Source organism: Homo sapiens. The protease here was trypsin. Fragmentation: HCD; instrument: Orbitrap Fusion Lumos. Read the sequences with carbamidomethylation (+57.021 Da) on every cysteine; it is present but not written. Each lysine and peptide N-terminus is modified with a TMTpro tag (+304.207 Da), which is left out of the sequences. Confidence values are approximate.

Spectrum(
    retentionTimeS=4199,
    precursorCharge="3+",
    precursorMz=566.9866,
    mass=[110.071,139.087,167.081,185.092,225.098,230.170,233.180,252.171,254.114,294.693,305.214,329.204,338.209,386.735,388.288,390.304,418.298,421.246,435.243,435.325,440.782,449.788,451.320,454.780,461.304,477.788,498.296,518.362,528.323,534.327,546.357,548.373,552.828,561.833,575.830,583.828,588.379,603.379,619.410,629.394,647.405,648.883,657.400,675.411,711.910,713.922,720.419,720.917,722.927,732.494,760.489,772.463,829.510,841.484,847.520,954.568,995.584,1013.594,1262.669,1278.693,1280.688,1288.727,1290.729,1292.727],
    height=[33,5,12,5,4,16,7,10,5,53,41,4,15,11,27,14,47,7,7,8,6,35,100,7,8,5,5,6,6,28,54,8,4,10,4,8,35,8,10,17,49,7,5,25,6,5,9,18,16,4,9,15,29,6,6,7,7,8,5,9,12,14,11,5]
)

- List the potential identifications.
  LQTLS(+79.97)PSHK
Match probability: 99%
Not ruled out: none

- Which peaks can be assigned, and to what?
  [(110.071, "imm. H"), (167.081, "int PS-H2O"), (185.092, "int PS"), (225.098, "int SH"), (294.693, "y2++"), (305.214, "intact tag"), (329.204, "y3-H2O++"), (338.209, "y3++"), (386.735, "y4++"), (390.304, "a1"), (418.298, "b1"), (421.246, "y5-H3PO4++"), (451.320, "y1"), (477.788, "y6-H3PO4++"), (518.362, "a2"), (534.327, "p-H3PO4+++"), (546.357, "b2"), (575.830, "b8-H3PO4++"), (588.379, "y2"), (619.410, "a3"), (629.394, "b3-H2O"), (647.405, "b3"), (657.400, "y3-H2O"), (675.411, "y3"), (732.494, "a4"), (760.489, "b4"), (772.463, "y4"), (829.510, "b5-H3PO4"), (841.484, "y5-H3PO4"), (954.568, "y6-H3PO4"), (1013.594, "b7-H3PO4")]

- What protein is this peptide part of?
  Zinc finger C2HC domain-containing protein 1A (ZC2HC1A, Q96GY0), residues 219 to 227.

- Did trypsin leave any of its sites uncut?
  No.

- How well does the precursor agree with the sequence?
  Referenced to the computed m/z of 566.9860, the error is +1.0 ppm.

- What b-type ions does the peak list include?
  b1, b2, b3 and b4.